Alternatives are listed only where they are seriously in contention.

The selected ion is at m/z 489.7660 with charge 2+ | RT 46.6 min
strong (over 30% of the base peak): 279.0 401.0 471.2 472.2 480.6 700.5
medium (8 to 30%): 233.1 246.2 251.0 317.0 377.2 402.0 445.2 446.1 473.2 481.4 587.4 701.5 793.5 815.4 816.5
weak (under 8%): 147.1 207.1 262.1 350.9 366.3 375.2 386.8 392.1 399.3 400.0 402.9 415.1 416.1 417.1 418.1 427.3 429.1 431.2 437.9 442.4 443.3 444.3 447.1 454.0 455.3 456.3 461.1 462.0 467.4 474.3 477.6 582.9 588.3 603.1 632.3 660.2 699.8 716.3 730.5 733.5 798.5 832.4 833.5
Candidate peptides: {"YDLNNIVK": "99%"}
Chemical formula: C44H71N11O14; Monoisotopic mass: 977.5182 Da; Intensity explained: 42%; Bonds covered: 5 of 7; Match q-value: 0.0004; Organism: Butyrivibrio fibrisolvens; Measured neutral mass: 977.517 Da; Order taken from the database: N4-I6
Fragment ions: y1 +K at 147.1 | y2 +V at 246.2 | y5 +NNI at 587.4 | y6 +L at 700.5 | y7 +D at 815.4 | b2 +YD at 279.0 | b3 +L at 392.1 | b7 at 832.4 | b5-NH3 at 603.1 | b6-NH3 at 716.3 | a2 at 251.0 | precursor-H2O²⁺ at 480.6 | y5 13C at 588.3 | y6 13C at 701.5 | y7 13C at 816.5 | b7 13C at 833.5

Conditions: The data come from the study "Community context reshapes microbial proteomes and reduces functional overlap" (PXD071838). Seven gut bacterial species were grown in YCFA medium with wheat straw fiber or fructose as single cultures, pairwise cultures and four-member consortia to test how community partners reshape each species' proteome. Cell pellets and culture supernatants were profiled by GeLC-MS/MS or fractionated shotgun proteomics. Protease: trypsin. Acquired with CID fragmentation. Expect fragment mass errors of up to 0.5 m/z.